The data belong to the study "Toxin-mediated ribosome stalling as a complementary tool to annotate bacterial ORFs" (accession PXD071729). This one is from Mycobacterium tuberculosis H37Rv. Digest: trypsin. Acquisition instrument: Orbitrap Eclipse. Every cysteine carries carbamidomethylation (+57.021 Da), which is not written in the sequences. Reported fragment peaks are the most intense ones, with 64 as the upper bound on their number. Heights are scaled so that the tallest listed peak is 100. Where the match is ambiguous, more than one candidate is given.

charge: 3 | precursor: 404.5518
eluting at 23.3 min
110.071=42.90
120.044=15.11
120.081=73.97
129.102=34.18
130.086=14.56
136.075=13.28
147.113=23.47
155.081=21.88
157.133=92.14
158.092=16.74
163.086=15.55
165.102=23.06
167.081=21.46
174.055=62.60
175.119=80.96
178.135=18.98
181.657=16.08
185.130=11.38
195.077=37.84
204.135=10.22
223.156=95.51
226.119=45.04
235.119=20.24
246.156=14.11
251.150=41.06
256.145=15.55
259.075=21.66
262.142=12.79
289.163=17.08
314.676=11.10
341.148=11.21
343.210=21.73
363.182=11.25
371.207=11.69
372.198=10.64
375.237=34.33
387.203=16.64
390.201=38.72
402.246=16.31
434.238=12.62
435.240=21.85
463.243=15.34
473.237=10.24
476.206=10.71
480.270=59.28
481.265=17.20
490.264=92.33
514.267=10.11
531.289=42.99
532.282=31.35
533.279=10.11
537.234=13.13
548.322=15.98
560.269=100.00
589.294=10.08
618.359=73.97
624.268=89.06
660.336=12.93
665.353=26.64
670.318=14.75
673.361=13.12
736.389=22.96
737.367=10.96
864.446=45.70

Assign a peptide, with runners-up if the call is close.
HIPGAAGQPHAR [high]

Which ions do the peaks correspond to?
mz,ion
110.07,imm(H)
158.09,y1-17
175.12,y1
223.16,a2
226.12,int PGA
246.16,y2
251.15,b2
463.24,y4-17
480.27,y4
665.35,y6
736.39,y7
864.45,y9

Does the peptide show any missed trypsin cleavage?
No missed cleavages.